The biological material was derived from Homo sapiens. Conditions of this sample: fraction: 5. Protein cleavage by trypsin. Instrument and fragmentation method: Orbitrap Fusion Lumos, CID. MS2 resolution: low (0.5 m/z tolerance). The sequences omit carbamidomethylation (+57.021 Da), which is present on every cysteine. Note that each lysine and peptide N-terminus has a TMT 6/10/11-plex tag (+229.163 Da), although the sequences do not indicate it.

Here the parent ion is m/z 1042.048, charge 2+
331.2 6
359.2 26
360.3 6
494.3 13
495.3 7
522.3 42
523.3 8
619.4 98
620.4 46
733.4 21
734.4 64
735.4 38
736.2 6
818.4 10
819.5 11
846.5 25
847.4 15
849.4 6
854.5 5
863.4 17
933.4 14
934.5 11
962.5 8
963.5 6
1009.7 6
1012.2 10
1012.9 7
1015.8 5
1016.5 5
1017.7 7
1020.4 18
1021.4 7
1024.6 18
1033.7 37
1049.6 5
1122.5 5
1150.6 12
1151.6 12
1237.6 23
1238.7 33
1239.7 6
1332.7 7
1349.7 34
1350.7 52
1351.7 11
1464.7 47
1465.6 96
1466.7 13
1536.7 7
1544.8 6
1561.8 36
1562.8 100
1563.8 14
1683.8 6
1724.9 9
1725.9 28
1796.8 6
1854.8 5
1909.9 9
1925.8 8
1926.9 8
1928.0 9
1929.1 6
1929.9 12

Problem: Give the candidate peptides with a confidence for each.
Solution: EYPNLSTSLDDAFLLR
Confidence: 99%
Could also be: n/a

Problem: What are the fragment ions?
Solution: 619.4 is y(5) or b(3), 734.4 is y(6), 1350.7 is y(12), 1464.7 is y(13) or b(11), 522.3 is b(2), 735.4 is y(6) isotope, 1561.8 is y(14), 1349.7 is b(10), 359.2 is b(1), 846.5 is b(5), 1237.6 is y(11), 733.4 is b(4), 863.4 is y(15)++, 847.4 is b(5) isotope, 933.4 is b(6), 494.3 is a(2), 1150.6 is y(10), 1351.7 is y(12) isotope, 934.5 is b(6) isotope, 818.4 is a(5), 1724.9 is y(15), 523.3 is b(2) isotope, 962.5 is y(8), 1017.7 is b(7)-NH3, 360.3 is b(1) isotope, 849.4 is y(7), 331.2 is a(1), 1544.8 is y(14)-NH3, 1049.6 is y(9), 1016.5 is b(7)-H2O

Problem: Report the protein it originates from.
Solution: Alpha-tocopherol transfer protein-like (TTPAL, Q9BTX7), residues 68 to 83.